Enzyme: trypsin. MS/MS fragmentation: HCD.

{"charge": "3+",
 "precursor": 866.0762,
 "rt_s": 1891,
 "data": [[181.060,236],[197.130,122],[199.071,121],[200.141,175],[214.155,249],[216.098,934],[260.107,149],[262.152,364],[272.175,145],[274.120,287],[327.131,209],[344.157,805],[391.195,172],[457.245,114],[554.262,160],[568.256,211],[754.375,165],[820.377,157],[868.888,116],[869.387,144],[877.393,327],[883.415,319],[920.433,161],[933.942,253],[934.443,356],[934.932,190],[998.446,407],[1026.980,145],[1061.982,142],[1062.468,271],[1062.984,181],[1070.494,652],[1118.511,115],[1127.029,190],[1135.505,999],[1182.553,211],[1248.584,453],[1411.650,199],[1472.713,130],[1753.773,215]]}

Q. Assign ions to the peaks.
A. 199.071 b2-NH3; 216.098 b2; 262.152 y2; 274.120 SW internal; 327.131 b3-NH3; 344.157 b3; 391.195 y3; 457.245 b4; 554.262 y4; 568.256 y9²⁺; 754.375 y6; 820.377 y13²⁺; 868.888 y14-NH3²⁺; 869.387 y14-NH3²⁺ iso1; 877.393 y14²⁺; 883.415 y7; 933.942 y15²⁺; 934.443 y15²⁺ iso1; 998.446 y8; 1026.980 y16²⁺; 1061.982 y17-NH3²⁺; 1070.494 y17²⁺; 1118.511 y18-NH3²⁺; 1127.029 y18²⁺; 1135.505 y9; 1182.553 y19-NH3²⁺; 1248.584 y10; 1411.650 y11; 1753.773 y14

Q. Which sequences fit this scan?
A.
1) SQQISWINNNYIHDESLYESR (prob. 99%)

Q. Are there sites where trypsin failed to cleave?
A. No missed cleavages.

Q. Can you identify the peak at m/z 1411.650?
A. Assignment for m/z 1411.650: y11, i.e. the last 11 residues (YIHDESLYESR), charge 1+.

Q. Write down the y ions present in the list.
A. y2, y3, y4, y6, y7, y8, y9, y10, y11, y13, y14, y15, y16, y17 and y18.

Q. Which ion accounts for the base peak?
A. Peak at m/z 1135.505, assigned y9: the last 9 residues (HDESLYESR), charge 1+.